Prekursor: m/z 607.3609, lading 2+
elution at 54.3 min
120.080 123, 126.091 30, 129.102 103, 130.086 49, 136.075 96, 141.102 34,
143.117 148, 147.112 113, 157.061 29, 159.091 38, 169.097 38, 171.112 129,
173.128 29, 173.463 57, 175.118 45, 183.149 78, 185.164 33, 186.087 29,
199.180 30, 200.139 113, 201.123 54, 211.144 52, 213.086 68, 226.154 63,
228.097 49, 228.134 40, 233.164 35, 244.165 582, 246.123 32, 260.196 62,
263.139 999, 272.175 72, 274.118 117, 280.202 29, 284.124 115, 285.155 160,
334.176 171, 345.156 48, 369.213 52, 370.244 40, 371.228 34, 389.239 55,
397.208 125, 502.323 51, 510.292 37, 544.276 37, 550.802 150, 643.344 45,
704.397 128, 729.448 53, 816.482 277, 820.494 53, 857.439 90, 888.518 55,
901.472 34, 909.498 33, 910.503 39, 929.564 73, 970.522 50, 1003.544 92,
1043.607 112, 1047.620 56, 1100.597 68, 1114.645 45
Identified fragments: 129.102 -> y1-H2O+, 130.086 -> y1-NH3+, 143.117 -> a2+, 147.112 -> y1+, 171.112 -> b2+, 260.196 -> y2+, 285.155 -> b3+, 371.228 -> y3-H2O+, 389.239 -> y3+, 502.323 -> y4+, 729.448 -> y6+, 816.482 -> y7+, 929.564 -> y8+, 1043.607 -> y9+, 1114.645 -> y10+
Proposed peptides:
- VANISNIIELK	almost certain, 99%
PTMs: none
Error: -0.4 ppm
Backbone bonds with an ion: 9 of 10
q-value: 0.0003
Neutral mass: 1212.707 Da
Likely also present: LPDAIFVVDPK (2+, m/z 607.35): 211.144 -> b2+, 244.165 -> y2+, 397.208 -> b4+, 510.292 -> b5+, 704.397 -> y6+, 888.518 -> y8+, 970.522 -> b9+, 1003.544 -> y9+, 1100.597 -> y10+

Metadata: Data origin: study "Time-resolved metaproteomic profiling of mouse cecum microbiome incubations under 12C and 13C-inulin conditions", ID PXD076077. Protein digestion was performed with trypsin. Recorded with HCD fragmentation (instrument: Orbitrap Fusion).